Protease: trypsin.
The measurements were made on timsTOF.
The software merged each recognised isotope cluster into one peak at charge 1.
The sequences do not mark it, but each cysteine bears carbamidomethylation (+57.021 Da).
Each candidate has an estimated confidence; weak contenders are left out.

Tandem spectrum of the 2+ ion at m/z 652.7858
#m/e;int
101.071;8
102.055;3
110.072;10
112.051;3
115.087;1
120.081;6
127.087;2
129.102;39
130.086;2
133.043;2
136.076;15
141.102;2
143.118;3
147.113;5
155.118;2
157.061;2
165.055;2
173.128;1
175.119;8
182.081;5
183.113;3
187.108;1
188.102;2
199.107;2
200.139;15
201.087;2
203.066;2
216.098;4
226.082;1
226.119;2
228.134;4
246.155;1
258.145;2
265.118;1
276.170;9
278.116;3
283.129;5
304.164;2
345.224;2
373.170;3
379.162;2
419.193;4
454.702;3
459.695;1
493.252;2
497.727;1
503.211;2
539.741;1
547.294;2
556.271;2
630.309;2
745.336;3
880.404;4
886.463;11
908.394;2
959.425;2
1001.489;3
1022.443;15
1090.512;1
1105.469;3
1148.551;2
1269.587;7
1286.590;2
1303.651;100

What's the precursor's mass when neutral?
1303.557 Da, the result of (m/z minus 1.00728) times 2.

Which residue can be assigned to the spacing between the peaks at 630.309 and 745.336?
Gap of 115.027 observed, consistent with residue mass 115.027 for aspartate (D).

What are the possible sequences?
NLQHHDYNTY
Confidence: 0.99

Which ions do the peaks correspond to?
101.071 = immonium Q | 110.072 = immonium H | 136.076 = immonium Y | 182.081 = y_1 | 200.139 = a_2 | 228.134 = b_2 | 265.118 = y_2-H2O | 283.129 = y_2 | 373.170 = b_6(2+) | 379.162 = y_3-H2O | 454.702 = b_7(2+) | 493.252 = b_4 | 503.211 = b_8-NH3(2+) | 630.309 = b_5 | 745.336 = b_6 | 880.404 = a_7 | 908.394 = b_7 | 1022.443 = b_8 | 1105.469 = b_9-H2O